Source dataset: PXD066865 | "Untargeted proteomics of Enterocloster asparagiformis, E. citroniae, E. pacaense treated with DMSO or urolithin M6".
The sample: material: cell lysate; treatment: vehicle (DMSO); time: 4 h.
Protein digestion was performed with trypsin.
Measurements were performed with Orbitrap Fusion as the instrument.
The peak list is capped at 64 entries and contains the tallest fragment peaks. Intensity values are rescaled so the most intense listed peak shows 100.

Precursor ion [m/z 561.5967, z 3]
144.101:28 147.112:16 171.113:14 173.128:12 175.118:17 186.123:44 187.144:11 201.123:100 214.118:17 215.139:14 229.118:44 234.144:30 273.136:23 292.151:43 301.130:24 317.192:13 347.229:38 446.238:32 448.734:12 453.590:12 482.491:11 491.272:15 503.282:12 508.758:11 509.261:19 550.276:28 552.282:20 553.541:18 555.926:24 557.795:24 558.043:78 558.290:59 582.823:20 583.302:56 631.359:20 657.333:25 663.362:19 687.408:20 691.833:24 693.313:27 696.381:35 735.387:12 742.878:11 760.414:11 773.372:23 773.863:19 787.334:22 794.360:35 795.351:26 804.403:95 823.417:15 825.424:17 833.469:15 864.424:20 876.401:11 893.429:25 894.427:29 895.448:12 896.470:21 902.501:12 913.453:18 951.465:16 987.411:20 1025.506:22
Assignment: HYEEVEAELHEAAR
Match confidence: 0.99
Bonds covered: 10 of 13 | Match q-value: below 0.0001 | Protein: Alanine--tRNA ligase (alaS, A0AA41K6W0) | Location: 716-729 | Taxon: Enterocloster citroniae
Identified fragments:
  583.30 y5
  292.15 y5^2
  696.38 y6
  446.24 y4
  301.13 b2
  691.83 y12^2
  555.93 precursor-NH3^3
  273.14 a2
  773.37 y13^2
  787.33 b6
  1025.51 y9
  896.47 y8
  987.41 b8
  825.42 y7
  175.12 y1
  317.19 y3
  448.73 y8^2